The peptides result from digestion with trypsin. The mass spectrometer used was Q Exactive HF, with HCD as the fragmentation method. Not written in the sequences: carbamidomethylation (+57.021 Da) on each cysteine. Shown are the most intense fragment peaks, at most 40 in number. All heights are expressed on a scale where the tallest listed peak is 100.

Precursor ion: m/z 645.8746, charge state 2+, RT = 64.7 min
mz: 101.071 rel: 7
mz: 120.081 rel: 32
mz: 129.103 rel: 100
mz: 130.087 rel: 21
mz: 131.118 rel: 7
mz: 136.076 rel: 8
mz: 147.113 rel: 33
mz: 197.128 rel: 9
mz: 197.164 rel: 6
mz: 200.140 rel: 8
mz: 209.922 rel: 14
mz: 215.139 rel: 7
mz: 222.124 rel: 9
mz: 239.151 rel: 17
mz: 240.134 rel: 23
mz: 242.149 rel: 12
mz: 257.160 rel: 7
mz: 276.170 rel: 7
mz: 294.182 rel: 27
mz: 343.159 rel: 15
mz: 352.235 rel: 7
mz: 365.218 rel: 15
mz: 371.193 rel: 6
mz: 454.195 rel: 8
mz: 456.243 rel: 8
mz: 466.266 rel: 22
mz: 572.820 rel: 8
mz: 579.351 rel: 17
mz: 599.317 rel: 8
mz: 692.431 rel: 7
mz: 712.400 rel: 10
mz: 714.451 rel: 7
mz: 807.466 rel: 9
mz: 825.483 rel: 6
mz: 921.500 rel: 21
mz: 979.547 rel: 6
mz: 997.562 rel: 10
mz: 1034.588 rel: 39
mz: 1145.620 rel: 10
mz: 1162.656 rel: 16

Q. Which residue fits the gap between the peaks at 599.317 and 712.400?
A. The gap is 113.083, which matches leucine or isoleucine (L/I), residue mass 113.084.

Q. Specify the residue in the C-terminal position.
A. K, lysine.

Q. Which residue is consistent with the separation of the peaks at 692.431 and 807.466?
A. The residue mass of aspartate (D) is 115.027, which matches the gap of 115.035.

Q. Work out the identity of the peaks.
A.
ion	m/z
Q immonium	101.071
F immonium	120.081
y(1)-H2O	129.103
y(1)-NH3	130.087
y(1)	147.113
int. LT-H2O	197.128
int. LT	215.139
b(2)-H2O	239.151
b(2)-NH3	240.134
int. QI	242.149
b(2)	257.160
y(2)-H2O	276.170
y(2)	294.182
int. IND	343.159
b(3)-H2O	352.235
y(3)	365.218
int. INDI	456.243
y(4)	466.266
b(10)++	572.820
y(5)	579.351
b(5)	599.317
y(6)	692.431
b(6)	712.400
y(7)	807.466
b(7)	825.483
y(8)	921.500
b(9)-H2O	979.547
b(9)	997.562
y(9)	1034.588
y(10)-NH3	1145.620
y(10)	1162.656

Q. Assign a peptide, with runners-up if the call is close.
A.
1) KQINDILTAFK	99%

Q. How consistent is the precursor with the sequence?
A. m/z calculated: 645.8744. Resulting error: +0.2 ppm.

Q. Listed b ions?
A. b2, b5, b6, b7, b9 and b10.

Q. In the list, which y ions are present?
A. y1, y2, y3, y4, y5, y6, y7, y8, y9 and y10.